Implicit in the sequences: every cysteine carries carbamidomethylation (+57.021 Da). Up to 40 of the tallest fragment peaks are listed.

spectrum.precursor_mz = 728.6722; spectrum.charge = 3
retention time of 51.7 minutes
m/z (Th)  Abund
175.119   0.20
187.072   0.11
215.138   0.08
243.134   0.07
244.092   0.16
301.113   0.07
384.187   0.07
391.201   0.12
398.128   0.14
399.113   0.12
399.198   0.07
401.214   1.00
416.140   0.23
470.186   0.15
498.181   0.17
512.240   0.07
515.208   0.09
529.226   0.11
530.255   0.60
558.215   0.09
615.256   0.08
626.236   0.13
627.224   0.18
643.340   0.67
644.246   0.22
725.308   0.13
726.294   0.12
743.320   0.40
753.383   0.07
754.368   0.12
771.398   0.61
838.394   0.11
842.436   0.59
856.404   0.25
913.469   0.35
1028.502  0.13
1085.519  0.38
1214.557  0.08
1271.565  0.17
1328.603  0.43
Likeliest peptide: QGDDVEVIGGEGDAAQLEPER [firm, 99%]
Modifications: none | Precursor mass error: -1.4 ppm | Matched intensity: 91% | Bonds covered: 16 of 20 | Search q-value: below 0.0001 | Protein match: FAD dependent oxidoreductase domain-containing protein (SMACR_05463, A0A8S8ZLA0) | Position in protein: 175-195
Annotation:
| m/z | ion |
|---|---|
| 175.119 | y1 |
| 187.072 | internal GE |
| 215.138 | internal LE-CO |
| 243.134 | internal LE |
| 244.092 | internal GGE |
| 301.113 | b3 |
| 384.187 | y3-NH3 |
| 398.128 | b4-H2O |
| 399.113 | b4-NH3 |
| 401.214 | y3 |
| 416.140 | b4 |
| 498.181 | b5-NH3 |
| 512.240 | y4-H2O |
| 515.208 | b5 |
| 530.255 | y4 |
| 626.236 | b6-H2O |
| 627.224 | b6-NH3 |
| 643.340 | y5 |
| 644.246 | b6 |
| 725.308 | b7-H2O |
| 726.294 | b7-NH3 |
| 743.320 | b7 |
| 753.383 | y6-H2O |
| 754.368 | y6-NH3 |
| 771.398 | y6 |
| 838.394 | b8-H2O |
| 842.436 | y7 |
| 856.404 | b8 |
| 913.469 | y8 |
| 1028.502 | y9 |
| 1085.519 | y10 |
| 1214.557 | y11 |
| 1328.603 | y13 |

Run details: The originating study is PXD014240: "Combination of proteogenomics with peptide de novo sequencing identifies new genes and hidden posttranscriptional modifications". Organism: Sordaria macrospora. Sample conditions: strain: R19027 (wild type); genotype: wild type; genome: PRJNA391581; material: mycelium; time: 7 days; medium: BMM liquid medium; method: trypsin digestion, pH 8. Proteins were digested with trypsin.